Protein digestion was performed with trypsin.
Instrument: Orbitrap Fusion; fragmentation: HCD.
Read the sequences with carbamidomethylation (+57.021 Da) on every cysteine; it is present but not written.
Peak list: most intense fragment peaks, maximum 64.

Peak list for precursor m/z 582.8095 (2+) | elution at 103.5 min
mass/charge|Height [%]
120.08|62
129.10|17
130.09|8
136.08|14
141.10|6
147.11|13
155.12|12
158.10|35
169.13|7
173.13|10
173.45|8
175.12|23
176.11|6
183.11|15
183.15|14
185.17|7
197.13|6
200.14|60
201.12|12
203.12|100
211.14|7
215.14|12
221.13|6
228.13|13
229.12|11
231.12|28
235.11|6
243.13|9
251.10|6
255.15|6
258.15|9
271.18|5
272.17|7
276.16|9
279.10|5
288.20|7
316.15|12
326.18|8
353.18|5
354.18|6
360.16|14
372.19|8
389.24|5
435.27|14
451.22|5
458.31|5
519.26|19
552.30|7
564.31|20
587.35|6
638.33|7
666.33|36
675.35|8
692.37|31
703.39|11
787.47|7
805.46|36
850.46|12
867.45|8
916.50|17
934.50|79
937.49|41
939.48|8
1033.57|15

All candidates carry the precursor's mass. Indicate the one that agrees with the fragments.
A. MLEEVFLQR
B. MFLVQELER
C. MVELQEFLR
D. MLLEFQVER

MVELQEFLR, option C.

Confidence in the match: secure, 99%
Fragment ions: 120.08 is imm. F; 175.12 is y1; 201.12 is VE-CO internal; 203.12 is a2; 215.14 is EL-CO internal; 229.12 is VE internal; 231.12 is b2; 243.13 is EL internal; 271.18 is y2-NH3; 288.20 is y2; 360.16 is b3; 435.27 is y3; 564.31 is y4; 675.35 is y5-NH3; 692.37 is y5; 805.46 is y6; 916.50 is y7-H2O; 934.50 is y7; 1033.57 is y8
Further peaks fit a co-eluting peptide: KGADFFPLTVDYIEK, 3+, precursor 581.64. Ions: 147.11 is y1; 276.16 is y2; 372.19 is b4; 389.24 is y3; 519.26 is b5; 552.30 is y4; 666.33 is b6; 867.45 is y7